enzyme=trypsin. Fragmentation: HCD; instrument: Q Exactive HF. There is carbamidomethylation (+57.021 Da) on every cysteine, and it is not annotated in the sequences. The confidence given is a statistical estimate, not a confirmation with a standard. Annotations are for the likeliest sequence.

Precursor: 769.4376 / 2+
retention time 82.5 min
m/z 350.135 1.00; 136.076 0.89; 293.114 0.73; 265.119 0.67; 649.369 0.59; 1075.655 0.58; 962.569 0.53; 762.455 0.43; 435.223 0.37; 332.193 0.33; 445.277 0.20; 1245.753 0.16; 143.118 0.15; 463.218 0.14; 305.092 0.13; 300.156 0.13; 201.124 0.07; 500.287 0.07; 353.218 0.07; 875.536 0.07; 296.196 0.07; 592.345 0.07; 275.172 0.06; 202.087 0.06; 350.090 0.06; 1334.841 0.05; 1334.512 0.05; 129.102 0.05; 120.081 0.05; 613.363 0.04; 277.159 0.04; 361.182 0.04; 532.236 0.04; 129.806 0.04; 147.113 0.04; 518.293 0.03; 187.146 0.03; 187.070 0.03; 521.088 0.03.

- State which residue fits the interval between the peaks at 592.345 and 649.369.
  The gap is 57.024, which matches glycine (G), residue mass 57.021.

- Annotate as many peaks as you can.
  147.113,y1 +K
275.172,y3 +GA
332.193,y4 +G
445.277,y5 +L
592.345,y6 +F
649.369,y7 +G
762.455,y8 +I
875.536,y9 +L
962.569,y10 +S
1075.655,y11 +I
1245.753,y13 +GI
293.114,b2 +YE
350.135,b3 +G
463.218,b4 +I
129.102,y1-H2O
201.124,y2-NH3
265.119,a2
435.223,a4
187.070,int EG
300.156,int EGI
120.081,F immonium
136.076,Y immonium

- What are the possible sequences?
  YEGIISLIGFLGGAK
Confidence in the match: 99%

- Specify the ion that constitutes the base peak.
  mz=350.135; ion=b3; description=the first 3 residues (YEG), charge 1+

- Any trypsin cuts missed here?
  No, none.

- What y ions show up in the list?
  y1, y3, y4, y5, y6, y7, y8, y9, y10, y11 and y13.

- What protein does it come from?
  Enoyl reductase (ER) domain-containing protein (SMACR_08655, A0A8S8ZHV9), residues 251 to 265.